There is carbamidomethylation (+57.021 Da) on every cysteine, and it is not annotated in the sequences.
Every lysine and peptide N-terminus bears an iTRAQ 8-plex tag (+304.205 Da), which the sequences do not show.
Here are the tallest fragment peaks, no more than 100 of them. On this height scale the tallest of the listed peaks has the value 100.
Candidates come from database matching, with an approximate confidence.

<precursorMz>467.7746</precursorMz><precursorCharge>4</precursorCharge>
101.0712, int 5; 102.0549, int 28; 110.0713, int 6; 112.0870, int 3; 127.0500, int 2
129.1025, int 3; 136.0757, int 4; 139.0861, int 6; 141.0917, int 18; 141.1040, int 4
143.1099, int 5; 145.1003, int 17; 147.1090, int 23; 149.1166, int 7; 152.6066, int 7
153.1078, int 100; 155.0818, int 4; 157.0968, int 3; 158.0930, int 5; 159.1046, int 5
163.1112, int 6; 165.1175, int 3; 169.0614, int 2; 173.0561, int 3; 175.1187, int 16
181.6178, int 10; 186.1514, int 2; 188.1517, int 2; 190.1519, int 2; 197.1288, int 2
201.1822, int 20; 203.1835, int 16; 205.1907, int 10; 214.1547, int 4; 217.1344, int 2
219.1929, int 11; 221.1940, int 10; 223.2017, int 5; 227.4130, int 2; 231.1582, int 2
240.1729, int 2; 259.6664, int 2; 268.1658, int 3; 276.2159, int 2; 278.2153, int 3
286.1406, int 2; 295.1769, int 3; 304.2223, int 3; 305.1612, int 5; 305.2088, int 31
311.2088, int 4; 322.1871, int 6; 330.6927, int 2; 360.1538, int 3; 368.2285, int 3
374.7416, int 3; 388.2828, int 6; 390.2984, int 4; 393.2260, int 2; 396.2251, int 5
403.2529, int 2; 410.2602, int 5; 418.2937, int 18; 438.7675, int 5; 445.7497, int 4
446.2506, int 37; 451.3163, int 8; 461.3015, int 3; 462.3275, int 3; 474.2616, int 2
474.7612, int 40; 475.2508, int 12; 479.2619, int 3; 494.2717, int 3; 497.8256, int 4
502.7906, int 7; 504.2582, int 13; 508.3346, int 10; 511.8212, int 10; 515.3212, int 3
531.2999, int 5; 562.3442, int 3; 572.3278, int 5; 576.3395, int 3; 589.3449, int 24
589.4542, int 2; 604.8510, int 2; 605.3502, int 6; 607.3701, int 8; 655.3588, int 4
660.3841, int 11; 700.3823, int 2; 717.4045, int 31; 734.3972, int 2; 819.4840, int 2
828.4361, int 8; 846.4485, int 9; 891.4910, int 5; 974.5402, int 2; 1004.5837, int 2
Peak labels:
- 175.1187: y1
- 322.1871: y2
- 393.2260: y3
- 589.3449: y5
- 295.1769: y5++
- 660.3841: y6
- 330.6927: y6++
- 717.4045: y7
- 846.4485: y8
- 418.2937: b1
- 511.8212: b4++
- 576.3395: b5++
- 604.8510: b6++
- 158.0930: y1-NH3
- 305.1612: y2-NH3
- 700.3823: y7-NH3
- 828.4361: y8-H2O
- 572.3278: b3-H2O
- 390.2984: a1
- 562.3442: a3
- 268.1658: int. ALT[Dehydrated]
- 734.3972: int. GDKE
- 102.0549: imm E
- 112.0870: imm R-NH3
Rank 1: IGDKEGALT[Dehydrated]AFR
Confidence in the match: leaning, 70%
Observed mass: 1867.069 Da

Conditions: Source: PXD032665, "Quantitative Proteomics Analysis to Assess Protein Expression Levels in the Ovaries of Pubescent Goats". The sample was prepared from Capra hircus. Digested with trypsin. The instrument was Q Exactive HF.